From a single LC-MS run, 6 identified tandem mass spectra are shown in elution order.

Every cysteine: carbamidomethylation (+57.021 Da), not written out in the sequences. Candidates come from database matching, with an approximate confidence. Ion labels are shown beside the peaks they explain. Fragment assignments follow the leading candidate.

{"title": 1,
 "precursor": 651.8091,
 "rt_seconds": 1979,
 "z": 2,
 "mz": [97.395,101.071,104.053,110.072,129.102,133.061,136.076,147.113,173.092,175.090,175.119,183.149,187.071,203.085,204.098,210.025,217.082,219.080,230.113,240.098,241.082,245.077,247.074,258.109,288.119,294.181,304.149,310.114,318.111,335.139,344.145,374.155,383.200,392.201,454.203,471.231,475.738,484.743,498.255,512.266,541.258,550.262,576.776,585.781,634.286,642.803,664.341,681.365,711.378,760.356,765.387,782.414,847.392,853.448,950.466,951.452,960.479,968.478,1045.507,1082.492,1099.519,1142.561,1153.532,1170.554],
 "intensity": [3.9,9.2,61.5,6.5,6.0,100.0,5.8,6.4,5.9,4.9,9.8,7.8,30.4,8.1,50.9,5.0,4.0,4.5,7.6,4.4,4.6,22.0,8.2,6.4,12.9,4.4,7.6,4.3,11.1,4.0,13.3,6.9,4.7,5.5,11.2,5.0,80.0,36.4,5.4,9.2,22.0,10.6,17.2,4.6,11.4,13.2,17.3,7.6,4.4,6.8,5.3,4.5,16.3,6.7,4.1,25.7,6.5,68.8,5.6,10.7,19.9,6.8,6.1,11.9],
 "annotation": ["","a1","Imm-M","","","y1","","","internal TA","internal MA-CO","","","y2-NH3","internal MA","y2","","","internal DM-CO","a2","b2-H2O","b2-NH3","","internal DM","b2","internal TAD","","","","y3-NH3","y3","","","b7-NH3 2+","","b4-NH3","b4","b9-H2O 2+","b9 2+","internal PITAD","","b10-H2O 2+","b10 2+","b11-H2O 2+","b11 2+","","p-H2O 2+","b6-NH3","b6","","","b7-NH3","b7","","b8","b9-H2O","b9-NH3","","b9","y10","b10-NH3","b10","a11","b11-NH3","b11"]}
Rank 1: QEGRPITADMAN (confidence 99%)

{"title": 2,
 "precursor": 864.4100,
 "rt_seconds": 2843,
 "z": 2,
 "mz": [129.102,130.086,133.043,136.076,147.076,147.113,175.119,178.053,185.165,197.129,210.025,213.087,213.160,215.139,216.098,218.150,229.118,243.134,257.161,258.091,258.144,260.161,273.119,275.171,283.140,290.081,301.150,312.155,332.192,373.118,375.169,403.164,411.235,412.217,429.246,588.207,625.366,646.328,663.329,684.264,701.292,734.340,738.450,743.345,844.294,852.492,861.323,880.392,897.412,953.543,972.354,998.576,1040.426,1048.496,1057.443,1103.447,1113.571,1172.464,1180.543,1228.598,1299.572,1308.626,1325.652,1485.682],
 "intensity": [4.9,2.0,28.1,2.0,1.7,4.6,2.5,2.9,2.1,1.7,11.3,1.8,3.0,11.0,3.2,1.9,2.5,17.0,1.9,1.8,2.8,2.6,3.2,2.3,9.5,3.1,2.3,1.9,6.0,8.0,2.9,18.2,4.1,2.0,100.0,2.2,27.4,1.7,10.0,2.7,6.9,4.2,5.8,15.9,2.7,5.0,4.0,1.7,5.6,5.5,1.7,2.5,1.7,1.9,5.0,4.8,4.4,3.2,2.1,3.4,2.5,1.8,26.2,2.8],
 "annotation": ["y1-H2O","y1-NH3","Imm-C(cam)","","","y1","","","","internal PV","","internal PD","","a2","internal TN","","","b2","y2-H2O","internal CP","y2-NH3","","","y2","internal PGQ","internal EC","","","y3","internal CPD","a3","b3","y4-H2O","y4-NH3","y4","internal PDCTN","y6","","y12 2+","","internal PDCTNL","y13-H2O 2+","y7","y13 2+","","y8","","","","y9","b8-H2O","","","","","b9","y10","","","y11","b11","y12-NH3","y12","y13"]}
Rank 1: LECPDCTNLPVPGQK (confidence 99%)

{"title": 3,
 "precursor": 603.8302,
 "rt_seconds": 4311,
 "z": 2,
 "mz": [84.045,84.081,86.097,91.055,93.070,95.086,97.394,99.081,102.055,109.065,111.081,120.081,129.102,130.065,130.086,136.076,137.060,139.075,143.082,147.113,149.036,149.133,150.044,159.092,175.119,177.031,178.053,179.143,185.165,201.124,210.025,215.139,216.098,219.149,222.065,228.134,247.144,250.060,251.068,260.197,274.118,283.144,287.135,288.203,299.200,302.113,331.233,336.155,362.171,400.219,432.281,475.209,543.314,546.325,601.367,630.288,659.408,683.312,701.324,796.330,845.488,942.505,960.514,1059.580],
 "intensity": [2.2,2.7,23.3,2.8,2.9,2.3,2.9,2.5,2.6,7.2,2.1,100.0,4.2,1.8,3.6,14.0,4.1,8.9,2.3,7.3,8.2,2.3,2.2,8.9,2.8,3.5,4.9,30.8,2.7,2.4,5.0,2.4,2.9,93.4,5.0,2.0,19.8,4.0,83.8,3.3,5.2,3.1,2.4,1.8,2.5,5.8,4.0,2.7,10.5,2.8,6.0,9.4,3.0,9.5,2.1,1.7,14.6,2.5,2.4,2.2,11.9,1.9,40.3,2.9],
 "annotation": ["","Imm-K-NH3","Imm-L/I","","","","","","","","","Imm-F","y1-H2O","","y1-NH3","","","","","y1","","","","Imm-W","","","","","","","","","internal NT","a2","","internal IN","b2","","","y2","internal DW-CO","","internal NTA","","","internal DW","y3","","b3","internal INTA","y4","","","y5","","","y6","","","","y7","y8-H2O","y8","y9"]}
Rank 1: FVDWINTALK (confidence 99%)

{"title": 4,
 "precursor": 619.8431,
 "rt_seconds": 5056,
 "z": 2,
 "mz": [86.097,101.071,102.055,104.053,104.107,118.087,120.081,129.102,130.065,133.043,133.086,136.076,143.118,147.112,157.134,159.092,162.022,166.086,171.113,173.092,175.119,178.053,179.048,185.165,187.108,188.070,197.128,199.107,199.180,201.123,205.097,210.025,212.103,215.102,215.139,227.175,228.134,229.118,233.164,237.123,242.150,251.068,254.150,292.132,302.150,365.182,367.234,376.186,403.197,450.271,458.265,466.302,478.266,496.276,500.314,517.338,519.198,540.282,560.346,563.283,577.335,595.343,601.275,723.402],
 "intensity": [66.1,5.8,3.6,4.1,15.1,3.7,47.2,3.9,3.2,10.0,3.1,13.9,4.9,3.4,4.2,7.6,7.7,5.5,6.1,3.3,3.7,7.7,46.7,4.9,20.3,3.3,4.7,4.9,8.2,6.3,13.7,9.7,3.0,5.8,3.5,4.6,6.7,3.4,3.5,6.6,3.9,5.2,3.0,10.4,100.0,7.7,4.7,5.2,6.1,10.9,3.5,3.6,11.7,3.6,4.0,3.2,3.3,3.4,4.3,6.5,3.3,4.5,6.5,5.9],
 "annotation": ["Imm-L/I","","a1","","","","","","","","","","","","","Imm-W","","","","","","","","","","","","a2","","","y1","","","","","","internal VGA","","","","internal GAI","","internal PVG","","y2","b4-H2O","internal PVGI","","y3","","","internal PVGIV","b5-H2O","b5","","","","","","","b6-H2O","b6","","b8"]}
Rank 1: EPVGIVGAITPW (confidence 99%)

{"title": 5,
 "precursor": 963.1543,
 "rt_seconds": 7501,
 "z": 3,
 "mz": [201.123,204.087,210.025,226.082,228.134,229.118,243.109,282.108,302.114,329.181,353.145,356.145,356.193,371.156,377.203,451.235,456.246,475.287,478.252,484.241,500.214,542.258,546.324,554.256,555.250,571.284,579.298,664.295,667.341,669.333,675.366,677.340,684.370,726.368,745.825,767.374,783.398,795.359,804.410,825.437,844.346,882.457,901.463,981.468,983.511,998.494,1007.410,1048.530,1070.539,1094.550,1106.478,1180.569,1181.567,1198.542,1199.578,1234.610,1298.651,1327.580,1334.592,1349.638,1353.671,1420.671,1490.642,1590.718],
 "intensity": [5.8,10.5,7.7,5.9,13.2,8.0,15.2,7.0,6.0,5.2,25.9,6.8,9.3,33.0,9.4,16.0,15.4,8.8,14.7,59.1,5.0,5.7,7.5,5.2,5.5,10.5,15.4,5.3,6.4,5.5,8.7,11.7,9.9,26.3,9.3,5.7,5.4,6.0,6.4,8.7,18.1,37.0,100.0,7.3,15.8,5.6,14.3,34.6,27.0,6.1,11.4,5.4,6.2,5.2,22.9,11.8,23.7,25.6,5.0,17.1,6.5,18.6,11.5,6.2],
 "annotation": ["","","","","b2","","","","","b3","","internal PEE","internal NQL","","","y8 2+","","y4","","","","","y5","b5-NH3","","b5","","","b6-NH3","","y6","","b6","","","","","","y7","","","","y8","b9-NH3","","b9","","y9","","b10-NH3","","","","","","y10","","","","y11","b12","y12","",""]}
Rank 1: LNTNQLNEALNQLADWFPEEATNLK selected as M+1 (confidence 90%)

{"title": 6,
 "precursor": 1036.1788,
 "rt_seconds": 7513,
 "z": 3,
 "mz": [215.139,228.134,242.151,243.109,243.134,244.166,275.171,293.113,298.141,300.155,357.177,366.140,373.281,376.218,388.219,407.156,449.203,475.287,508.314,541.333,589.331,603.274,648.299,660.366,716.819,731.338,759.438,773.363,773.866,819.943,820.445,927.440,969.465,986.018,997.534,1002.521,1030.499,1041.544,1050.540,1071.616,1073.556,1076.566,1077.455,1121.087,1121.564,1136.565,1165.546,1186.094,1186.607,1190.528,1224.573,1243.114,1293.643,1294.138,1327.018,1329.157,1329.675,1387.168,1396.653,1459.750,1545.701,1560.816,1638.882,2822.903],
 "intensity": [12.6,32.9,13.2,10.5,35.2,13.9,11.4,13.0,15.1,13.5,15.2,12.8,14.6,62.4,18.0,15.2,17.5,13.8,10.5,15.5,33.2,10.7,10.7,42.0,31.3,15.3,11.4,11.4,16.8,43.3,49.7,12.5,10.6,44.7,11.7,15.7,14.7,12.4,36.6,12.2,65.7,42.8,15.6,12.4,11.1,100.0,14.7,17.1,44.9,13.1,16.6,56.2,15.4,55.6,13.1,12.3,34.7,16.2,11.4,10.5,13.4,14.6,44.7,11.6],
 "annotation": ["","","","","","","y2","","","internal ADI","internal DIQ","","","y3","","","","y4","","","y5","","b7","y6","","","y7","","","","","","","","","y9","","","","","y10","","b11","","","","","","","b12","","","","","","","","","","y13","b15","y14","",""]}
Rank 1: FGTAEAAENADIQNITSWLADQVANVTQK selected as M+1 (confidence 90%)

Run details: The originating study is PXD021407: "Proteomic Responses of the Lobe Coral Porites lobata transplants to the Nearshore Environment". organism=Porites lobata. Proteins were proteolysed with trypsin. Data were collected with HCD fragmentation on Q Exactive.